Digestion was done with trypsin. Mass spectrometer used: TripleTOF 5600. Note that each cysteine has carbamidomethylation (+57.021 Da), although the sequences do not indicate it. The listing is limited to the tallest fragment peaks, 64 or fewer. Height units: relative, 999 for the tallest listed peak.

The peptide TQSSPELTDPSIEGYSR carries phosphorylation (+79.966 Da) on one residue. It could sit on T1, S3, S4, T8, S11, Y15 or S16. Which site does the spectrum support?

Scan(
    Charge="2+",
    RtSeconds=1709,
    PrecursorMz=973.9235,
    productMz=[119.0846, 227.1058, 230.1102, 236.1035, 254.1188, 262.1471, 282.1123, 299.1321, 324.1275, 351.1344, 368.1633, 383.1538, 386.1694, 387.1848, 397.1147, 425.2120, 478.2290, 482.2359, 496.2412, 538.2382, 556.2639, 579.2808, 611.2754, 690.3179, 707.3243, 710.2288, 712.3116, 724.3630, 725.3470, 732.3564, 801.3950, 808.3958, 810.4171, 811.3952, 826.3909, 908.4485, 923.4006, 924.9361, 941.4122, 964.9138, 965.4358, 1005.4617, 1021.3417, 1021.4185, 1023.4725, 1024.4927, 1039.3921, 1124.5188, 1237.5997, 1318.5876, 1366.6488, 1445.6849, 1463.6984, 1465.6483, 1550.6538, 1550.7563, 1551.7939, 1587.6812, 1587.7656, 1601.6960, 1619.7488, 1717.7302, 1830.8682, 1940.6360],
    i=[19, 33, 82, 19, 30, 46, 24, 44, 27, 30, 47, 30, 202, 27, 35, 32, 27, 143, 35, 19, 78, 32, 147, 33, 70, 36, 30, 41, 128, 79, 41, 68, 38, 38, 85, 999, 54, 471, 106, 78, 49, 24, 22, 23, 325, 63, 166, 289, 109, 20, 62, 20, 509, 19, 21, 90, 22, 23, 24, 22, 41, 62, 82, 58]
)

The answer is S3, corresponding to TQS[+79.9663]SPELTDPSIEGYSR. The signal assigned to b3 at 397.1147 and y14 at 1550.7563 is compatible with S3 and not with S4. S3, not T1, is consistent with b2 at 230.1102, y16^2 at 923.4006 and y15 at 1717.7302. What is seen for y10 at 1124.5188, y11 at 1237.5997 and y13 at 1463.6984 fits S3 and does not fit T8.

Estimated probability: 90%
Other contenders: TQSS[+79.9663]PELTDPSIEGYSR | 5%
Marked peaks under the best match: 230.1102 [b2]; 262.1471 [y2]; 299.1321 [b3-98]; 386.1694 [b4-98]; 387.1848 [internal SIEG]; 397.1147 [b3]; 425.2120 [y3]; 482.2359 [y4]; 556.2639 [internal PELTD]; 611.2754 [y5]; 707.3243 [y6-17]; 710.2288 [b6]; 724.3630 [y6]; 725.3470 [b7-98]; 732.3564 [y13^2]; 811.3952 [y7]; 826.3909 [b8-98]; 908.4485 [y8]; 923.4006 [y16^2]; 924.9361 [p-98^2]; 941.4122 [b9-98]; 964.9138 [p-18^2]; 1005.4617 [y9-18]; 1023.4725 [y9]; 1039.3921 [b9]; 1124.5188 [y10]; 1237.5997 [y11]; 1366.6488 [y12]; 1445.6849 [y13-18]; 1463.6984 [y13]; 1550.7563 [y14]; 1619.7488 [y15-98]; 1717.7302 [y15]